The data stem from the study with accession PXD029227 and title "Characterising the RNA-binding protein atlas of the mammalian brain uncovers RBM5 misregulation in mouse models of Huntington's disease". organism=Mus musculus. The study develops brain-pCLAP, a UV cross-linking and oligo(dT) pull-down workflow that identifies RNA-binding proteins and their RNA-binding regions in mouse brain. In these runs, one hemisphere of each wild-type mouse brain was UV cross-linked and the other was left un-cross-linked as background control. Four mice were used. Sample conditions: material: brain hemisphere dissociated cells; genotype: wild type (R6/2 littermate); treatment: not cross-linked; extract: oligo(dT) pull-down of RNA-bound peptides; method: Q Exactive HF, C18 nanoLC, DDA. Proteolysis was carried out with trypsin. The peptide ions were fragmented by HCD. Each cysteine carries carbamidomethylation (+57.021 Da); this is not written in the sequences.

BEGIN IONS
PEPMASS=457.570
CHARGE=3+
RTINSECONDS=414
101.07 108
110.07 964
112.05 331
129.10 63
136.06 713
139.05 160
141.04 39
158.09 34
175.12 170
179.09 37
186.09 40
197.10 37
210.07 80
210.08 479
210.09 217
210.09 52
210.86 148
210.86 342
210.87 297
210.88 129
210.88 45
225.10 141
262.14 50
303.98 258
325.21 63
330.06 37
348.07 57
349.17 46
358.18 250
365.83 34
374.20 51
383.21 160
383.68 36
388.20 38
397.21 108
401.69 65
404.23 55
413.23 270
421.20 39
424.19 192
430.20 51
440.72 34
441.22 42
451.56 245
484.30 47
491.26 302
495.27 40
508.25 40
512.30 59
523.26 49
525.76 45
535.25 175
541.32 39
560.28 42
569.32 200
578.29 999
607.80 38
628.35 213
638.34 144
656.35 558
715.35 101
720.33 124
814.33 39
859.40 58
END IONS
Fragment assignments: y1+ +R = 175.12, y3+ +TQ = 404.23, y4+ +S = 491.26, y5+ +S = 578.29, y6+ +H = 715.35, y6++ = 358.18, y7++ +S = 401.69, y8+ +G = 859.40, y8++ = 430.20, y10++ +GV = 508.25, y13++ +AGA = 607.80, b5+ = 413.23, b6+ +V = 512.30, b7+ +G = 569.32, b8+ +S = 656.35, b9++ +H = 397.21, b10++ +S = 440.72, y1-NH3+ = 158.09, y5-H2O+ = 560.28, y6-H2O++ = 349.17, y8-H2O++ = 421.20, b6-NH3+ = 495.27, b8-H2O+ = 638.34, b9-H2O++ = 388.20, b12-H2O++ = 525.76, a6+ = 484.30, a7+ = 541.32, a8+ = 628.35, p-H2O+++ = 451.56, internal GAG = 186.09, internal SH-CO = 197.10, internal SH = 225.10, Q immonium = 101.07, H immonium = 110.07
Leading candidate: RAGAGVGSHSSTQR
Match confidence: near certain, 99%
Mods: none; Molecular formula: C53H91N23O20; Monoisotopic mass: 1369.6811 Da; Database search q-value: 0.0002